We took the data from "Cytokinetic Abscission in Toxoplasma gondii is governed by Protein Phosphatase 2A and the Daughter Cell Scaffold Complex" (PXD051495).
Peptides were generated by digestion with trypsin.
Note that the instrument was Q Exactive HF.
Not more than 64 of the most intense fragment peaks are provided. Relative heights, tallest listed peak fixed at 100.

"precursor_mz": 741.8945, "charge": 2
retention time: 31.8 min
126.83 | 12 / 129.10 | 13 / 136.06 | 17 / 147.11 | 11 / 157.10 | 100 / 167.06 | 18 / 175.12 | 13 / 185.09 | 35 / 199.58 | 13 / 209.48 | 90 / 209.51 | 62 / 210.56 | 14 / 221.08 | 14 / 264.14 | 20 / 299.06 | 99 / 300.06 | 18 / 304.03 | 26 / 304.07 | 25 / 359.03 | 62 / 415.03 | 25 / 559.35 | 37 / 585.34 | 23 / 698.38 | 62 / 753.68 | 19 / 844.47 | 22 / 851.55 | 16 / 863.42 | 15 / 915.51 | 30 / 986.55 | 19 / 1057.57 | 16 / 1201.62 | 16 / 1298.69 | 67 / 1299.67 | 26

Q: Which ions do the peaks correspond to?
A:
* 147.11 = y1
* 559.35 = y5
* 844.47 = y8
* 915.51 = y9
* 986.55 = y10
* 1057.57 = y11
* 1201.62 = y13
* 1298.69 = y14
* 698.38 = y15^2+
* 185.09 = b2
* 129.10 = y1-H2O
* 264.14 = b3-H2O
* 157.10 = a2

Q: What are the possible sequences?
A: SPPGSAAAGEVPTTIK
How sure: firm

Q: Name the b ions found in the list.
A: b2.